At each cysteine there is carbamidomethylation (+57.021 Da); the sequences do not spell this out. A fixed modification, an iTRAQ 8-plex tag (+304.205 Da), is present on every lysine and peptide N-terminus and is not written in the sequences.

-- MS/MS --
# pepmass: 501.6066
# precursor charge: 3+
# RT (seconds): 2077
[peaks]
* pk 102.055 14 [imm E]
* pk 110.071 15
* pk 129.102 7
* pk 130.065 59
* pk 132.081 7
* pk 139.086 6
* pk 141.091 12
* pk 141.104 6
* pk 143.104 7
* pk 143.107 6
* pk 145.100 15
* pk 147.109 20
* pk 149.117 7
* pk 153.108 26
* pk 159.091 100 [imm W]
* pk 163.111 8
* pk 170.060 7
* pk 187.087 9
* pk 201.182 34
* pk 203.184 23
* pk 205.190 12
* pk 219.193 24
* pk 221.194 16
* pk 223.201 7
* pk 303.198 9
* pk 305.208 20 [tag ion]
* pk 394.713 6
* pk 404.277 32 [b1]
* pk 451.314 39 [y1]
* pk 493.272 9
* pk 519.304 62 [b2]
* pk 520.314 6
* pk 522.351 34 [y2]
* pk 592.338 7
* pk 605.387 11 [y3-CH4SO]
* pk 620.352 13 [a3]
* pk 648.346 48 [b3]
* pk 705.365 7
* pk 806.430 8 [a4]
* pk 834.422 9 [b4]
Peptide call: VDEWM[+15.9949]AK, probability 0.99
Chemical formula: C53[13C]14H107N15[15N]2O19S | Bonds covered: 6 of 6 | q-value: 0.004 | Observed mass: 1501.798 Da

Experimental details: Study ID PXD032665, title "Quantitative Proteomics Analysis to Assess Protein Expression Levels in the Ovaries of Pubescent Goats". The origin of the sample is Capra hircus. Enzyme used for proteolysis: trypsin. What were the spectra measured on? Q Exactive HF.